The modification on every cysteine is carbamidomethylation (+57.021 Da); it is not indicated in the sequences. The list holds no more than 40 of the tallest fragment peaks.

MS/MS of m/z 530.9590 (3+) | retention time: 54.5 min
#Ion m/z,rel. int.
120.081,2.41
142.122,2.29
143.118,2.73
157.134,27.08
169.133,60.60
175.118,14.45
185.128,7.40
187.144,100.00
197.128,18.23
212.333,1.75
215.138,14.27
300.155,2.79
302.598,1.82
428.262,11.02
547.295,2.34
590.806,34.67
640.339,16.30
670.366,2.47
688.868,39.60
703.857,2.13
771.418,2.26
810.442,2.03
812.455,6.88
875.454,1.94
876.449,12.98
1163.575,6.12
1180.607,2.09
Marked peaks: 187.144 is a2, 688.868 is y12^2, 590.806 is y10^2, 197.128 is b2-H2O, 640.339 is y11^2, 175.118 is y1, 215.138 is b2, 1163.575 is y10-NH3, 670.366 is y5-NH3, 120.081 is imm. F, 547.295 is y9^2, 1180.607 is y10
Top hit: TLPVSGTFTEVQRR
Assignment confidence: 0.90
Mods: none
Theoretical neutral mass: 1589.8526 Da
Mass error: +1.6 ppm
Bonds covered: 5 of 13
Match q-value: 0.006
Measured neutral mass: 1589.855 Da
Order not fixed by the main ion series: T1-L2, G6-R13

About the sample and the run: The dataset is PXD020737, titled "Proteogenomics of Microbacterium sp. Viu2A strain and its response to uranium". The sample under study is from Microbacterium sp. Recorded for this sample: strain: Viu2A. Digestion: trypsin. Which instrument? Q Exactive HF.